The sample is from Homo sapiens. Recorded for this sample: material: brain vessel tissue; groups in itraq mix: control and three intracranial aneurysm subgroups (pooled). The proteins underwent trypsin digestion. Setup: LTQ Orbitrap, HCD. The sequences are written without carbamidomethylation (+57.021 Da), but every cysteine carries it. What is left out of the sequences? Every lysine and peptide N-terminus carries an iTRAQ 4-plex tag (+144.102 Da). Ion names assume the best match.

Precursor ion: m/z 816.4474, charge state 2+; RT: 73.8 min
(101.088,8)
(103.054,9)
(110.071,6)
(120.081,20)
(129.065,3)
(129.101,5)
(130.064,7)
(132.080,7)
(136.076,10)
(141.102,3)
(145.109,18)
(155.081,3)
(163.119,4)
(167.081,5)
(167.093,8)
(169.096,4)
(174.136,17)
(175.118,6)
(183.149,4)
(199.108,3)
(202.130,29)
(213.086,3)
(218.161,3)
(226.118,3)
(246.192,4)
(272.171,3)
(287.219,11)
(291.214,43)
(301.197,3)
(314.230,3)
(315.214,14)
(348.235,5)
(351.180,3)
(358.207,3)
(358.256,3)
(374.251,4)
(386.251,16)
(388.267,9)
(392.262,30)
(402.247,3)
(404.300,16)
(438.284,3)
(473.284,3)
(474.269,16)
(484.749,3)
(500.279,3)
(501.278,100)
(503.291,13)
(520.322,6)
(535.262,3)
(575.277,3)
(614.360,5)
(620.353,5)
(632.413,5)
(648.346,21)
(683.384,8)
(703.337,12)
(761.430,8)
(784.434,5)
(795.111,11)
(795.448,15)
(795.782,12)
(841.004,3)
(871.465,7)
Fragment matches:
- 291.214: y1
- 392.262: y2
- 520.322: y3
- 683.384: y4
- 784.434: y5
- 871.465: y6
- 202.130: b1
- 315.214: b2
- 386.251: b3
- 501.278: b4
- 648.346: b5
- 761.430: b6
- 374.251: y2-H2O
- 503.291: y3-NH3
- 174.136: a1
- 287.219: a2
- 358.256: a3
- 473.284: a4
- 620.353: a5
- 120.081: Imm-F
- 136.076: Imm-Y
- 145.109: intact tag
Plausible peptides:
1. GIADFLSTYQTK	99%
Formula: C69[13C]6H118N16[15N]2O22 | Mass error: -0.5 ppm | Share of listed intensity explained: 62% | Cleavages seen: 11 of 11 | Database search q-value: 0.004 | From protein: Fibrinogen gamma chain (FGG, P02679) | Protein positions: 50-61 | Protein's organism: Homo sapiens | Observed mass: 1630.880 Da | Termini: one end was not made by the enzyme | Residues whose order the peaks leave open: none